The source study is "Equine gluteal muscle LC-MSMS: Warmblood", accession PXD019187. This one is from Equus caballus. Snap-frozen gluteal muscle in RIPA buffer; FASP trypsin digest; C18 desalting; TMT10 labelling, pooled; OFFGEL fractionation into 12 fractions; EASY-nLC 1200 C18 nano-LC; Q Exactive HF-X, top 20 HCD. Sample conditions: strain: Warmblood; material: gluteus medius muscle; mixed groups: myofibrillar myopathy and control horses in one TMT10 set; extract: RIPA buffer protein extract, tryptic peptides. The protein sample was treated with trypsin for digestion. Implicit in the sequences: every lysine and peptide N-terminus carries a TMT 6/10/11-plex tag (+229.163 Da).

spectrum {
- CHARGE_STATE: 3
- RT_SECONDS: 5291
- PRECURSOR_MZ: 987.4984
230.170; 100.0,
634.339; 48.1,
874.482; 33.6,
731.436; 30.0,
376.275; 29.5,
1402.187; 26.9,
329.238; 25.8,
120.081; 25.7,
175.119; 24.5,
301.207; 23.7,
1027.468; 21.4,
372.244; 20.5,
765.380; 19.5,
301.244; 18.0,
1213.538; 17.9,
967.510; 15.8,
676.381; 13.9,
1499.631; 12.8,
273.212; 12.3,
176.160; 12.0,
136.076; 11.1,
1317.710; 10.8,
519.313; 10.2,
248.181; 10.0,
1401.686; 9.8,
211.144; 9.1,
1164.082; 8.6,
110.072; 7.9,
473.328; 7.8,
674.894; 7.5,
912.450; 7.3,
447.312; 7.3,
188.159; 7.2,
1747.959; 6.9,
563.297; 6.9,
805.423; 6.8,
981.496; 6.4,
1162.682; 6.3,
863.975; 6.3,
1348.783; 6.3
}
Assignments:
y(1): 175.119
y(5): 563.297
y(6): 676.381
y(7): 805.423
y(8): 1162.682
y(10): 1348.783
y(10)(2+): 674.894
y(11)(2+): 731.436
y(15): 1747.959
y(15)(2+): 874.482
y(17)(2+): 967.510
y(20)(2+): 1164.082
b(1): 301.207
b(2): 372.244
b(3): 519.313
b(4): 634.339
b(5): 765.380
b(6): 912.450
b(7): 1027.468
b(9): 1213.538
b(13): 1499.631
a(1): 273.212
precursor-H2O(3+): 981.496
immonium F: 120.081
tag ion: 230.170
Possible identities:
- AAFDMFDADGGGDISVKELGTVMR [99%]
Modifications: only the fixed ones
Elemental formula: C123[13C]8H208N30[15N]2O41S2
Precursor error: -3.1 ppm
Explained intensity: 71%
Precursor neutral mass: 2959.473 Da